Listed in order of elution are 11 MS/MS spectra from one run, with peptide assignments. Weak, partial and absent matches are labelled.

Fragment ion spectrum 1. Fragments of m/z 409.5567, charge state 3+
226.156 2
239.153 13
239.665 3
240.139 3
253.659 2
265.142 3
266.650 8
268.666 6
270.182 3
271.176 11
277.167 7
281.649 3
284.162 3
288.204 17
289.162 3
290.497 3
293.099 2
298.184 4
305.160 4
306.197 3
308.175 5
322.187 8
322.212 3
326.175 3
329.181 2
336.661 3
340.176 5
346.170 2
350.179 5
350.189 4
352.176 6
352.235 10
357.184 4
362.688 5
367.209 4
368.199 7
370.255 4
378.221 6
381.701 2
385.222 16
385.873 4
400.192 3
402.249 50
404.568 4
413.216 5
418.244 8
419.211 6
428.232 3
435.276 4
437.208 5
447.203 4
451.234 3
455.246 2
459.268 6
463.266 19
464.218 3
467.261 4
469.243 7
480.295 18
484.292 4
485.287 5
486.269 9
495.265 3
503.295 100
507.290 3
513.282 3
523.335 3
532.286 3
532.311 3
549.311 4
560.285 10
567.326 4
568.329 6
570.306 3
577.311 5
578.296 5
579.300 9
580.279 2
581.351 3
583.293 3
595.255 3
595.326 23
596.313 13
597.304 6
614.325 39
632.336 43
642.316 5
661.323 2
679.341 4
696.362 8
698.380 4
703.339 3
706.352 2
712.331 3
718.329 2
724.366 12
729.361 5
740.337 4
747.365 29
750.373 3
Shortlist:
1. QKLQD(-18.01)ETNLR [50%]
2. anything else [50%]
Marked peaks: 503.295 is y4 | 402.249 is y3 | 632.336 is y5 | 614.325 is y5-18 | 595.326 is b5 | 480.295 is b4-18 | 288.204 is y2 | 385.222 is y3-17 | 239.153 is b2-18 | 724.366 is b6 | 271.176 is y2-17 | 352.235 is b3-18 | 486.269 is y4-17 | 578.296 is b5-17 | 485.287 is y4-18 | 577.311 is b5-18 | 413.216 is b7^2+ | 729.361 is y6 | 362.688 is b6^2+ | 467.261 is KLQD(-18.01) internal | 567.326 is a5 | 712.331 is y6-17 | 240.139 is b2-17 | 289.162 is b5-18^2+ | 329.181 is TNL internal | 706.352 is b6-18

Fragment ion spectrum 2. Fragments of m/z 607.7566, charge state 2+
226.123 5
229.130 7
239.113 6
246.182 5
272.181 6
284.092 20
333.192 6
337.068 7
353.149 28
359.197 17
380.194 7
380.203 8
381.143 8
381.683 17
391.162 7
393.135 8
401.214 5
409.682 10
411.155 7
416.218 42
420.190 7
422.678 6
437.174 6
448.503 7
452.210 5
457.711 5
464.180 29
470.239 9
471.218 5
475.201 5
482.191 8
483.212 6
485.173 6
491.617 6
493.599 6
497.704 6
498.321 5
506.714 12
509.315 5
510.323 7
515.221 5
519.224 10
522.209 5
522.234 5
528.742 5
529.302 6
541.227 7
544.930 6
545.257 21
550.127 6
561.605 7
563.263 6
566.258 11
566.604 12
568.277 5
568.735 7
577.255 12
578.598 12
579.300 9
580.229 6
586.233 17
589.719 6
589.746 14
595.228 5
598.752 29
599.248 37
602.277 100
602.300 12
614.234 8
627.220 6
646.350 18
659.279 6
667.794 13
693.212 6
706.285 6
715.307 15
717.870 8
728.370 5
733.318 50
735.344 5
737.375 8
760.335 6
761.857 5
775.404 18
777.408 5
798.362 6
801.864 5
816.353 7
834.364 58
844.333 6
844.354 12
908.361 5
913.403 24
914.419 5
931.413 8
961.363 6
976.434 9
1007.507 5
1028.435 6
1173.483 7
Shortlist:
1. ADD(-18.01)PTMGEGPDK [55%]
2. AD(-18.01)DPTMGEGPDK [30%]
3. anything else [15%]
Marked peaks (top candidate): 602.277 is y6 | 834.364 is y8 | 733.318 is y7 | 416.218 is y4 | 599.248 is p-17^2+ | 598.752 is p-18^2+ | 464.180 is b5-18 | 353.149 is a4 | 913.403 is y9-18 | 545.257 is y5 | 284.092 is b3 | 359.197 is y3 | 715.307 is y7-18 | 381.143 is b4 | 931.413 is y9 | 482.191 is b5 | 411.155 is DD(-18.01)PT internal | 816.353 is y8-18 | 1028.435 is y10 | 595.228 is b6-18

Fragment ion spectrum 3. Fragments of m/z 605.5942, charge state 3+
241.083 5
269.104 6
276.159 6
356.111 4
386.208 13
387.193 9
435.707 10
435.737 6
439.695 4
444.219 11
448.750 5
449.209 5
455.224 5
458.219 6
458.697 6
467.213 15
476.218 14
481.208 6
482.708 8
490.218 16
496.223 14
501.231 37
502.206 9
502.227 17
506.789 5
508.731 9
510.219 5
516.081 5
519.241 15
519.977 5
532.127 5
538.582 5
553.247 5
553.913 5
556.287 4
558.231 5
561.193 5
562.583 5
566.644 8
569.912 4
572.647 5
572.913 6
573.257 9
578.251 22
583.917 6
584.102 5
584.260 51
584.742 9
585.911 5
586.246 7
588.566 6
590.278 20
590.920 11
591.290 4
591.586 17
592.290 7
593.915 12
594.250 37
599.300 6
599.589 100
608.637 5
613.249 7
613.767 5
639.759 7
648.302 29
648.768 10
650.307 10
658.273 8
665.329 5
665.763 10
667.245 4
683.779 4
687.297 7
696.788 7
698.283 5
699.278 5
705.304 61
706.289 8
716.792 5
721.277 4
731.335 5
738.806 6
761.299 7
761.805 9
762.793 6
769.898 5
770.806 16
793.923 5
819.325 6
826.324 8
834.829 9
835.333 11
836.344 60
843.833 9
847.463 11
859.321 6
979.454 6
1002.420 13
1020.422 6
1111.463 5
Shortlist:
1. KQEDFM(+15.99)T(-18.01)TMDANEEK [55%]
2. KQEDFM(+15.99)TT(-18.01)MDANEEK [35%]
Marked peaks (top candidate): 599.589 is p-18^3+ | 705.304 is y6 | 836.344 is y7 | 584.260 is p-64^3+ | 501.231 is b4 | 648.302 is b5 | 590.278 is y5 | 770.806 is y13-18^2+ | 490.218 is b8^2+ | 519.241 is y4 | 1002.420 is y9-18 | 386.208 is b3 | 835.333 is y14-17^2+ | 648.768 is b11^2+ | 834.829 is b14^2+ | 502.206 is y4-17 | 843.833 is y14^2+ | 573.257 is y5-17 | 387.193 is y3-18 | 761.805 is b13-17^2+ | 826.324 is b14-17^2+ | 706.289 is y12-18^2+ | 639.759 is b11-18^2+ | 613.249 is b10^2+ | 687.297 is y6-18 | 761.299 is b13-18^2+ | 696.788 is b12-18^2+ | 481.208 is b8-18^2+ | 1020.422 is y9 | 819.325 is y7-17 | 276.159 is y2 | 731.335 is b6-64 | 439.695 is b7^2+

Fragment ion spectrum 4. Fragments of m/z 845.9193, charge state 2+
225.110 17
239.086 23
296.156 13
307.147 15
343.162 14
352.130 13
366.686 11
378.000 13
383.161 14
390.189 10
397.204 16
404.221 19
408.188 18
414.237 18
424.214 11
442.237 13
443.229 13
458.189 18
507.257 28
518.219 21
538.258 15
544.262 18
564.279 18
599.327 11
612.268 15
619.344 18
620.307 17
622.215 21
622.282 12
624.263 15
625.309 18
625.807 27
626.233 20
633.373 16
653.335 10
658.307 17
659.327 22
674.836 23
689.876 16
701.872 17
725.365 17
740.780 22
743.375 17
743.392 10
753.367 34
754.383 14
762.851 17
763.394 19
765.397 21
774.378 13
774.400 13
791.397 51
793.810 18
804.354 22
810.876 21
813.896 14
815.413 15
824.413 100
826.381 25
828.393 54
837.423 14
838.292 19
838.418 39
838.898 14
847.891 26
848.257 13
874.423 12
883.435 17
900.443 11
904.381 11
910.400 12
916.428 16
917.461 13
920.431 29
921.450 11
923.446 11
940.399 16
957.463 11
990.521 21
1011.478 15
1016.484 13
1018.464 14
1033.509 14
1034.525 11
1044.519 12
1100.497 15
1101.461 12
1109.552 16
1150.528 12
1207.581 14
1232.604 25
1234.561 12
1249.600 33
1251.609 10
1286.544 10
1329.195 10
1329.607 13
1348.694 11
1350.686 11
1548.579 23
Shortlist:
1. GPSTVTDLEDTKR(+0.98)DR [20%]
2. GPSTVTDLEDTKRDR(+0.98) [5%]
3. anything else [75%]
Marked peaks (top candidate): 791.397 is y6 | 753.367 is b8-18 | 1249.600 is y10 | 920.431 is y7 | 625.807 is y10^2+ 13C | 674.836 is y11^2+ | 414.237 is a5 | 625.309 is y10^2+ | 658.307 is b7 | 725.365 is y12^2+ | 343.162 is b4 | 1033.509 is y8 | 442.237 is b5 | 774.378 is y6-17 | 1016.484 is y8-17 | 424.214 is b5-18 | 1348.694 is y11 | 900.443 is b9

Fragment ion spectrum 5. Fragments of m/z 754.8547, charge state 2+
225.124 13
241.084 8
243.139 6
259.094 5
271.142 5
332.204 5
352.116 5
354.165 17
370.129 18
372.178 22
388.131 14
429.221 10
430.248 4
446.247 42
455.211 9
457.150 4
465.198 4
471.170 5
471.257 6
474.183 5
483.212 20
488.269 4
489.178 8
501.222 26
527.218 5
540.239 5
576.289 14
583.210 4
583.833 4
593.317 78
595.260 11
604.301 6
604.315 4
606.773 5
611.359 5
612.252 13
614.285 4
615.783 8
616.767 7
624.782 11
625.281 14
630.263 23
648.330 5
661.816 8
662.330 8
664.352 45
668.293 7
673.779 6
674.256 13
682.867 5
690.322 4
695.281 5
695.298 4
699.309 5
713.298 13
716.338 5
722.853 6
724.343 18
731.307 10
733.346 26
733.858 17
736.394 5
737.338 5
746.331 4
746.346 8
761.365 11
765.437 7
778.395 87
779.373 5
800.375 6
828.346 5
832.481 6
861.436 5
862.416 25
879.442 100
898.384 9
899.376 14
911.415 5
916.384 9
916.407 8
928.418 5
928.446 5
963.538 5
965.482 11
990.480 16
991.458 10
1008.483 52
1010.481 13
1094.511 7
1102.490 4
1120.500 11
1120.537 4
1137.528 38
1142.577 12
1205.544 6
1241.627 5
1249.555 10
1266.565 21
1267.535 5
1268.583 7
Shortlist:
1. ELEEETNAFNRR(+0.98) [75%]
2. ELEEETNAFNR(+0.98)R [15%]
Marked peaks (top candidate): 879.442 is y7 | 778.395 is y6 | 593.317 is y4 | 1008.483 is y8 | 664.352 is y5 | 446.247 is y3 | 1137.528 is y9 | 501.222 is b4 | 862.416 is y7-17 | 630.263 is b5 | 372.178 is b3 | 1266.565 is y10 | 483.212 is b4-18 | 354.165 is b3-18 | 990.480 is y8-18 | 576.289 is y4-17 | 625.281 is y10-17^2+ | 225.124 is b2-18 | 612.252 is b5-18 | 713.298 is b6-18 | 761.365 is y6-17 | 1120.500 is y9-17 | 624.782 is y10-18^2+ | 1249.555 is y10-17 | 429.221 is y3-17 | 731.307 is b6 | 991.458 is y8-17 | 898.384 is b8-18 | 916.384 is b8 | 746.346 is p-17^2+ | 241.084 is EE-18 internal | 489.178 is EEET internal | 332.204 is y2 | 259.094 is EE internal | 861.436 is y7-18 | 474.183 is EETN internal | 690.322 is y11^2+

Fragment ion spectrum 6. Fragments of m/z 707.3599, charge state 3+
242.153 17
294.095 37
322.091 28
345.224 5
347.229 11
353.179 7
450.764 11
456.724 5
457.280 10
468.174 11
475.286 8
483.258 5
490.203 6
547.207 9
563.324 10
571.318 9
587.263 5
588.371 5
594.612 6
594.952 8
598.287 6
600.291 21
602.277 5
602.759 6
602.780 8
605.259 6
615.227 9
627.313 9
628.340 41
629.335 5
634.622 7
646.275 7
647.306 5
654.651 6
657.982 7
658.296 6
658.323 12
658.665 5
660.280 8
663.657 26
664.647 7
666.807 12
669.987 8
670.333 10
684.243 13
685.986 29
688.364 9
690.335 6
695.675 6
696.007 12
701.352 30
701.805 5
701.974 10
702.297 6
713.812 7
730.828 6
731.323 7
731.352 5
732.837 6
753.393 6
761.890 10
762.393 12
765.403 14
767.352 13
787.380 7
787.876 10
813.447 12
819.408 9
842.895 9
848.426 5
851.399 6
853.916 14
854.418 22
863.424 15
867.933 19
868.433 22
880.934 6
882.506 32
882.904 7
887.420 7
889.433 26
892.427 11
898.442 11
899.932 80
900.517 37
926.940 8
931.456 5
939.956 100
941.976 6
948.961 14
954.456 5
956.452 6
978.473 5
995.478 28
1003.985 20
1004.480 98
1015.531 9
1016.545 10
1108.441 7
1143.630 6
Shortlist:
1. LQTAS(-18.01)DESYKDPTNIQLSK [55%]
2. LQTASDES(-18.01)YKDPTNIQLSK [20%]
3. LQTASD(-18.01)ESYKDPTNIQLSK [10%]
4. anything else [15%]
Marked peaks (top candidate): 939.956 is y17^2+ | 900.517 is y8 | 882.506 is y8-18 | 701.352 is p-18^3+ | 995.478 is y18-17^2+ | 889.433 is y16^2+ | 854.418 is y15^2+ 13C | 1003.985 is y18^2+ | 242.153 is b2 | 853.916 is y15^2+ | 762.393 is y13^2+ 13C | 347.229 is y3 | 450.764 is y8^2+ | 457.280 is y4-18 | 563.324 is y10-18^2+ | 761.890 is y13^2+ | 688.364 is y12-18^2+ | 1015.531 is y9 | 819.408 is y14^2+ | 475.286 is y4 | 887.420 is b16^2+ | 1143.630 is y10 | 598.287 is b6 | 880.934 is y16-17^2+ | 588.371 is y5 | 978.473 is b18-18^2+ | 483.258 is b5 | 931.456 is y17-17^2+

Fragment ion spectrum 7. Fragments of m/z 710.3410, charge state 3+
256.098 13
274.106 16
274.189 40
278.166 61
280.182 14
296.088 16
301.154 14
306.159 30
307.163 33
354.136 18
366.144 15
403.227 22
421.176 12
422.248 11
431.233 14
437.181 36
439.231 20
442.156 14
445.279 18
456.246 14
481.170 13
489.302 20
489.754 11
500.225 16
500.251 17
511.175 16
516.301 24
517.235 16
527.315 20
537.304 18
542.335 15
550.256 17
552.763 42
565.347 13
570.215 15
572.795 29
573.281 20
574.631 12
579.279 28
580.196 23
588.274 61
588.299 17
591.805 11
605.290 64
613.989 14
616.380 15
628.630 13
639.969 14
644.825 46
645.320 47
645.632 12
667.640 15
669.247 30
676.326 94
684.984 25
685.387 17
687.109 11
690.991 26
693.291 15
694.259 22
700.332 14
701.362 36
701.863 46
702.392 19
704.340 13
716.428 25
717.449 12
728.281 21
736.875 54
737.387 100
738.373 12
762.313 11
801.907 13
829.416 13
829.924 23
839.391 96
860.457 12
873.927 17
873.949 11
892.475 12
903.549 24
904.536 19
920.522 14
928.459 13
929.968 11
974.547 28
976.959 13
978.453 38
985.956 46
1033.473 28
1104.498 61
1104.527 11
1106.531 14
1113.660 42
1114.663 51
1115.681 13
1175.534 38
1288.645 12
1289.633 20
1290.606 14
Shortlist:
1. SADES(-18.01)GQALLAAGHYASDEVR [45%]
2. SADE(-18.01)SGQALLAAGHYASDEVR [30%]
3. SAD(-18.01)ESGQALLAAGHYASDEVR [10%]
4. anything else [15%]
Marked peaks (top candidate): 839.391 is y7 | 676.326 is y6 | 605.290 is y5 | 1104.498 is y10 | 588.274 is y11^2+ | 736.875 is y14^2+ | 644.825 is y12^2+ | 701.863 is y13^2+ 13C | 985.956 is y19^2+ | 552.763 is y10^2+ | 274.189 is y2 | 1175.534 is y11 | 701.362 is y13^2+ | 1033.473 is y9 | 579.279 is y11-18^2+ | 829.924 is y16^2+ 13C | 403.227 is y3 | 728.281 is b8 | 500.251 is y4-18 | 511.175 is b6-18 | 274.106 is b3 | 517.235 is y9^2+ | 1290.606 is b14 | 704.340 is p-18^3+ | 928.459 is y18^2+ | 976.959 is y19-18^2+ | 829.416 is y16^2+ | 1288.645 is y12

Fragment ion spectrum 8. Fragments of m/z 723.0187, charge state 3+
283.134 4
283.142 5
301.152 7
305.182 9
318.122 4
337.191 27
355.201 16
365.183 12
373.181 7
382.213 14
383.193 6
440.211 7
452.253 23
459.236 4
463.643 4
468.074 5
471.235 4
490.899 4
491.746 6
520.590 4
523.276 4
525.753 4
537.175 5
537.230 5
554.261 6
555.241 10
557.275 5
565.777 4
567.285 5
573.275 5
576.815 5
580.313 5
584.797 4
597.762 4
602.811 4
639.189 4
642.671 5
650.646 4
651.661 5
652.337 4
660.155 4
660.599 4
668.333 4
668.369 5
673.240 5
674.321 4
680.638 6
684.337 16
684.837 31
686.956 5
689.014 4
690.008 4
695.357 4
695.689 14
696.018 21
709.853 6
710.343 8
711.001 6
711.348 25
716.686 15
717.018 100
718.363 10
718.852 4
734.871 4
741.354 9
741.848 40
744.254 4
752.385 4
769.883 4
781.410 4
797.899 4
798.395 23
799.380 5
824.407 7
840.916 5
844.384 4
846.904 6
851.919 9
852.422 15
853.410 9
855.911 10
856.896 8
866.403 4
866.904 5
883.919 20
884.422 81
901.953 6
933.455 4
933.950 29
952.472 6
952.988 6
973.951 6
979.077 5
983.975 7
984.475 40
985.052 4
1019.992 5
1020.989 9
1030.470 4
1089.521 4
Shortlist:
1. QATVGDIN(+0.98)TERPGM(+15.99)LDFTGK [85%]
2. anything else [15%]
Marked peaks: 717.018 is p-18^3+ | 884.422 is y8 | 984.475 is y18^2+ | 741.848 is y13^2+ | 933.950 is y17^2+ | 452.253 is y4 | 798.395 is y14^2+ | 684.337 is y12^2+ | 382.213 is b4-18 | 555.241 is b6-17 | 855.911 is y15^2+ | 305.182 is y3 | 301.152 is b3 | 440.211 is b5-17 | 846.904 is y15-18^2+ | 973.951 is b18-17^2+ | 709.853 is y13-64^2+ | 901.953 is y17-64^2+ | 952.472 is y18-64^2+ | 554.261 is b6-18 | 383.193 is b4-17 | 567.285 is y5 | 1019.992 is y19^2+ | 283.142 is b3-18 | 1030.470 is b10 | 652.337 is y12-64^2+ | 866.403 is y8-18 | 668.333 is b7-17

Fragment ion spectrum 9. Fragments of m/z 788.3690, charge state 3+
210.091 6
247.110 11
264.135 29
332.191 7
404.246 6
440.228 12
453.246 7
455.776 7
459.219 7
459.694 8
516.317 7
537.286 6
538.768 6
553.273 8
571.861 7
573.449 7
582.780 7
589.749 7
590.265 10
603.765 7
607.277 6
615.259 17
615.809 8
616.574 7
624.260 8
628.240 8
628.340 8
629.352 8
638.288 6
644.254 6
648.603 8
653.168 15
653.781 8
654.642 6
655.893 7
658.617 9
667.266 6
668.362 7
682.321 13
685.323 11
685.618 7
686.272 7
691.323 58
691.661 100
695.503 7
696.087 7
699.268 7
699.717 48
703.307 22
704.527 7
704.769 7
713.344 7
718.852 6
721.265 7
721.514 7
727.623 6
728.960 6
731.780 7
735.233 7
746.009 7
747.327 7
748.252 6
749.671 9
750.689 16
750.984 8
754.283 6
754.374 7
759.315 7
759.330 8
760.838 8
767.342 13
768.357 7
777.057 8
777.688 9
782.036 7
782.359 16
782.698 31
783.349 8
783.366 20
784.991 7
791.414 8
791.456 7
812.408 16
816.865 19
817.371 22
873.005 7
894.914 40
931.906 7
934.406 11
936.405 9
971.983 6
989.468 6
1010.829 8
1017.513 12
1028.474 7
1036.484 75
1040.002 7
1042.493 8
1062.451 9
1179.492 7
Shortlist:
1. QYPWGVVQVENEN(+0.98)HC(+71.04)DFVK [70%]
2. QYPWGVVQVEN(+0.98)ENHC(+71.04)DFVK [15%]
3. anything else [15%]
Marked peaks (top candidate): 691.661 is y17^3+ 13C | 1036.484 is y17^2+ | 691.323 is y17^3+ | 894.914 is y15^2+ | 782.698 is p-17^3+ | 264.135 is a2 | 817.371 is y13^2+ 13C | 703.307 is y11^2+ | 816.865 is y13^2+ | 615.259 is b5-17 | 782.359 is p-18^3+ | 812.408 is b7-18 | 767.342 is y12^2+ | 682.321 is y5 | 440.228 is PWGV internal | 934.406 is y7 | 653.781 is y10^2+ | 713.344 is b6-18

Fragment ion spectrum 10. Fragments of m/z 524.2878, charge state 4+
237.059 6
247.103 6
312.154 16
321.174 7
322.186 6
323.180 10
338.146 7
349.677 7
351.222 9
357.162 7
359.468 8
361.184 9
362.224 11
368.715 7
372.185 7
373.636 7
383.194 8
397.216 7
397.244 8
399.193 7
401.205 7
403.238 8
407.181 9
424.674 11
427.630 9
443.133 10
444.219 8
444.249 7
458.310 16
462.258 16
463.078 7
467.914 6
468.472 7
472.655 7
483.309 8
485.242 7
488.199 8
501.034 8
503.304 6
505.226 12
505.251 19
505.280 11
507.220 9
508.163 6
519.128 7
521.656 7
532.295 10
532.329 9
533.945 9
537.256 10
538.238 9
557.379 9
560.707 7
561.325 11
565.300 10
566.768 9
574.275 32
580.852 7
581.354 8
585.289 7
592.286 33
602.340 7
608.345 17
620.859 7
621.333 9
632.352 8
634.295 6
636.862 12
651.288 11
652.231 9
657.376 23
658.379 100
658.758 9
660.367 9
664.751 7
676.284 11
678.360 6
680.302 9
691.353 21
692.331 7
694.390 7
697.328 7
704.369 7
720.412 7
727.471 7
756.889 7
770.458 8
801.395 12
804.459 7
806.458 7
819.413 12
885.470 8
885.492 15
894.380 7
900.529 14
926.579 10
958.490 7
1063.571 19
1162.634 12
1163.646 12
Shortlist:
1. HVPGGGSVQIVYK(+114.03)PVDLSK [90%]
Marked peaks: 658.379 is y6 | 592.286 is b7 | 574.275 is b7-18 | 691.353 is b8 | 1063.571 is y8 | 505.251 is b6 | 312.154 is PVD internal | 462.258 is y4 | 801.395 is b9-18 | 819.413 is b9 | 1162.634 is y9 | 1163.646 is y9 13C | 561.325 is y5 | 532.295 is y8^2+ | 444.249 is y4-18 | 401.205 is b9-18^2+

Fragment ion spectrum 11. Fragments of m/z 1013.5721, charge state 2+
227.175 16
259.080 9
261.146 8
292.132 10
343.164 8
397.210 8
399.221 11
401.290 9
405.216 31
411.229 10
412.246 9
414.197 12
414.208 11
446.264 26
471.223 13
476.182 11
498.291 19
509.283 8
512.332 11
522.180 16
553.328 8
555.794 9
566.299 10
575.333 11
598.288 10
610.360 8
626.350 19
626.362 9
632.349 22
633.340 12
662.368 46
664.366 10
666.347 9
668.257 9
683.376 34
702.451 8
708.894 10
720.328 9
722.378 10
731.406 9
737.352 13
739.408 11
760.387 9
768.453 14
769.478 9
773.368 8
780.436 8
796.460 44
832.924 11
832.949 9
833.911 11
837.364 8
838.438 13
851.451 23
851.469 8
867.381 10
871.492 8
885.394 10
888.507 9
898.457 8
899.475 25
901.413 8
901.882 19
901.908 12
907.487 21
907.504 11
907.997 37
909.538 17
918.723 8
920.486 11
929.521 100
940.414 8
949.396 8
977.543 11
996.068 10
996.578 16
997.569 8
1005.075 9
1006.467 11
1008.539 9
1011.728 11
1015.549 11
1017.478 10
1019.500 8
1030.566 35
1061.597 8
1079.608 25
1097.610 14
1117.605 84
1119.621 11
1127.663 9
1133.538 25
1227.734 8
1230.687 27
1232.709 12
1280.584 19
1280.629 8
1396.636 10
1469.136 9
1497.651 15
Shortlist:
1. LVIGQN(+0.98)GILSTPAVSC(+71.04)IIR [90%]
2. LVIGQ(+0.98)NGILSTPAVSC(+71.04)IIR [10%]
Marked peaks (top candidate): 929.521 is y8 | 1117.605 is y10 | 662.368 is y5 | 796.460 is b8 | 1030.566 is y9 | 683.376 is b7 | 1230.687 is y11 | 1079.608 is b11-18 | 626.350 is b6 | 909.538 is b9 | 996.578 is b10 | 1097.610 is b11 | 414.197 is IGQN(+0.98) internal | 399.221 is N(+0.98)GIL internal | 907.504 is y17^2+ | 575.333 is y4 | 401.290 is y3 | 666.347 is b7-17 | 1005.075 is p-17^2+

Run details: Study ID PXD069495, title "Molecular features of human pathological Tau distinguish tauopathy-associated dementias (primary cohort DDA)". Organism: Homo sapiens. The sample: material: cerebral cortex; clinical group: Alzheimer disease; extract: sarkosyl-insoluble fraction. Protease for the digest: trypsin. What were the spectra measured on? timsTOF Pro.